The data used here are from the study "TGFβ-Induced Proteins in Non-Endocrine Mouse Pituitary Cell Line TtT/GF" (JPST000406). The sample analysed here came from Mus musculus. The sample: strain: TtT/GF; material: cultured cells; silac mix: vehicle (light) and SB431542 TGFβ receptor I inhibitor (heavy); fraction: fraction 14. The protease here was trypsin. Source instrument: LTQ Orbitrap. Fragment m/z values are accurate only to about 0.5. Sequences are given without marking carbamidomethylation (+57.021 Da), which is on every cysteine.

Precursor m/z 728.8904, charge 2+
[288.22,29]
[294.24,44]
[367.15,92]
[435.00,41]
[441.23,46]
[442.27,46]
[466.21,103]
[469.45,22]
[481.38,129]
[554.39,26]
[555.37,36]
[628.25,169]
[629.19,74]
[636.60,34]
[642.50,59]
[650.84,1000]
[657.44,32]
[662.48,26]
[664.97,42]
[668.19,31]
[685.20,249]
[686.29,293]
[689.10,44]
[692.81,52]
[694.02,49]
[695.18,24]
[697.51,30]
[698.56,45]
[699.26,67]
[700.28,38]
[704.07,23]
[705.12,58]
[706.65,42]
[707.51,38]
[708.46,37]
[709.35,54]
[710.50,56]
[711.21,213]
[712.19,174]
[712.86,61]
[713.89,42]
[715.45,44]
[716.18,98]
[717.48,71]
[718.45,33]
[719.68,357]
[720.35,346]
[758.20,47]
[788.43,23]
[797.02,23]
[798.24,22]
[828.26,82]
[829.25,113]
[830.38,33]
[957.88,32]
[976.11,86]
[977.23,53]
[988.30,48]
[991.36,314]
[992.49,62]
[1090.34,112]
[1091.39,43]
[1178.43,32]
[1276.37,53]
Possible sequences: {"GVPLVYEAFNWR[Label:13C(6)]": 0.99}
Modified residues: a heavy SILAC label on R12
Monoisotopic mass: 1455.7606 Da
Bonds covered: 6 of 11
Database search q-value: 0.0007
Taxon: Mus musculus
Order not fixed by the main ion series: G1-V2, P3-L4, F9-R12
Assigned peaks:
[288.22,29] (n/a)
[294.24,44] (n/a)
[367.15,92] (y2 or b4)
[435.00,41] (n/a)
[441.23,46] (n/a)
[442.27,46] (n/a)
[466.21,103] (b5)
[469.45,22] (n/a)
[481.38,129] (n/a)
[554.39,26] (n/a)
[555.37,36] (n/a)
[628.25,169] (y4)
[629.19,74] (n/a)
[636.60,34] (n/a)
[642.50,59] (n/a)
[650.84,1000] (y10++)
[657.44,32] (n/a)
[662.48,26] (n/a)
[664.97,42] (n/a)
[668.19,31] (n/a)
[685.20,249] (n/a)
[686.29,293] (n/a)
[689.10,44] (n/a)
[692.81,52] (n/a)
[694.02,49] (n/a)
[695.18,24] (n/a)
[697.51,30] (n/a)
[698.56,45] (n/a)
[699.26,67] (y5)
[700.28,38] (n/a)
[704.07,23] (n/a)
[705.12,58] (n/a)
[706.65,42] (n/a)
[707.51,38] (n/a)
[708.46,37] (n/a)
[709.35,54] (n/a)
[710.50,56] (n/a)
[711.21,213] (n/a)
[712.19,174] (n/a)
[712.86,61] (n/a)
[713.89,42] (n/a)
[715.45,44] (n/a)
[716.18,98] (n/a)
[717.48,71] (n/a)
[718.45,33] (n/a)
[719.68,357] (prec-H2O++)
[720.35,346] (n/a)
[758.20,47] (b7)
[788.43,23] (n/a)
[797.02,23] (n/a)
[798.24,22] (n/a)
[828.26,82] (y6)
[829.25,113] (b8)
[830.38,33] (b8 iso1)
[957.88,32] (n/a)
[976.11,86] (n/a)
[977.23,53] (n/a)
[988.30,48] (n/a)
[991.36,314] (y7)
[992.49,62] (y7 iso1)
[1090.34,112] (y8)
[1091.39,43] (y8 iso1)
[1178.43,32] (n/a)
[1276.37,53] (n/a)